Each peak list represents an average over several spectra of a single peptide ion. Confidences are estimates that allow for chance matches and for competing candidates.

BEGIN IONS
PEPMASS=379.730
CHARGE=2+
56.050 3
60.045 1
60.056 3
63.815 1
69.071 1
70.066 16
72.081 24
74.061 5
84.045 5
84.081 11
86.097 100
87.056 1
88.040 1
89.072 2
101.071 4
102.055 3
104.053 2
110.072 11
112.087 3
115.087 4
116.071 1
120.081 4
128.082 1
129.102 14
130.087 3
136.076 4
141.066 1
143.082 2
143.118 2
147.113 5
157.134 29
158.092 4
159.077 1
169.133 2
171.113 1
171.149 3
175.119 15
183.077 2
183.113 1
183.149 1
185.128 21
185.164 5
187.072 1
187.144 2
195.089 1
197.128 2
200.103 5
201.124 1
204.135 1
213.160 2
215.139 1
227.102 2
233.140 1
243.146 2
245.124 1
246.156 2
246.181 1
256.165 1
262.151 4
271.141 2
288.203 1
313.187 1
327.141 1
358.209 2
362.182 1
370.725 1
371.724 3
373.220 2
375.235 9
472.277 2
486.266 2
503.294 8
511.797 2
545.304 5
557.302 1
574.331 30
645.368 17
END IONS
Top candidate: LAAQLSR 99%
PTMs: none; Bonds covered: 6 of 6; Species: Escherichia coli
Identified fragments:
| m/z | ion |
|---|---|
| 60.05 | Imm-S |
| 84.05 | Imm-Q-NH3 |
| 86.10 | Imm-L/I |
| 101.07 | Imm-Q |
| 112.09 | Imm-R-NH3 |
| 115.09 | int. AA-CO |
| 143.08 | int. AA |
| 157.13 | a2 |
| 158.09 | y1-NH3 |
| 175.12 | y1 |
| 183.11 | int. LS-H2O |
| 185.13 | b2 |
| 200.10 | int. AQ |
| 201.12 | int. LS |
| 243.15 | y4-H2O^2 |
| 245.12 | y2-NH3 |
| 256.17 | b3 |
| 262.15 | y2 |
| 271.14 | int. AAQ |
| 313.19 | int. AQL |
| 358.21 | y3-NH3 |
| 370.73 | prec-H2O^2 |
| 375.24 | y3 |
| 486.27 | y4-NH3 |
| 503.29 | y4 |
| 557.30 | y5-NH3 |
| 574.33 | y5 |
| 645.37 | y6 |

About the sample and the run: Sample source (organism): Escherichia coli. Fragment ions were generated by HCD.